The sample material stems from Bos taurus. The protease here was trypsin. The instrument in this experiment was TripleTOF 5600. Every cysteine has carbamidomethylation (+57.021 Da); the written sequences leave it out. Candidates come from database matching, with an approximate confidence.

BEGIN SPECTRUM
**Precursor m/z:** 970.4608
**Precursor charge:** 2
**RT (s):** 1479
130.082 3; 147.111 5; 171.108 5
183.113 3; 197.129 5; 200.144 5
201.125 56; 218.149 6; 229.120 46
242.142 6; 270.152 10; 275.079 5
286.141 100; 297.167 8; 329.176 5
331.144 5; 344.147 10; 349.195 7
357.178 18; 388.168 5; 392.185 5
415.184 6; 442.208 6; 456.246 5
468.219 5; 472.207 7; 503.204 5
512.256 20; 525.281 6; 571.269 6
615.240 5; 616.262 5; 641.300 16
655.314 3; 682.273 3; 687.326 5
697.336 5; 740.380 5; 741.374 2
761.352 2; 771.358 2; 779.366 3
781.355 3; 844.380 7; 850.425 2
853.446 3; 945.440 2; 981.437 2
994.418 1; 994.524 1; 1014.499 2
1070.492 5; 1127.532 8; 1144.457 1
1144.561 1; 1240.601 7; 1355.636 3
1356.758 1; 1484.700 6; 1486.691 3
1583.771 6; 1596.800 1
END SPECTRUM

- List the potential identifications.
  1) DLGAVEDLGGCLVEYMAK, probability 99%

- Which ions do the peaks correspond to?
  {"286.141": "b3+", "201.125": "a2+", "229.120": "b2+", "512.256": "y4+", "357.178": "b4+", "641.300": "y5+", "344.147": "VED internal", "1127.532": "y10+", "349.195": "y3+", "1240.601": "y11+", "1583.771": "y14+", "218.149": "y2+", "415.184": "AVED internal", "1484.700": "y13+", "147.111": "y1+", "275.079": "GGC internal", "331.144": "GCL internal", "388.168": "LGGC internal", "392.185": "VEY internal", "456.246": "b5+", "1070.492": "y9+", "853.446": "y7+", "1355.636": "y12+"}

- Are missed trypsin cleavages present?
  No, none.

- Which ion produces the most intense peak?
  Identity of m/z 286.141: b3+ - the first 3 residues (DLG), charge 1+.

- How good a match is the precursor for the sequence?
  The calculated m/z equals 970.4606; accordingly, the error equals +0.2 ppm.

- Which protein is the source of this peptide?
  Phakinin (BFSP2, Q28177), residues 104 to 121.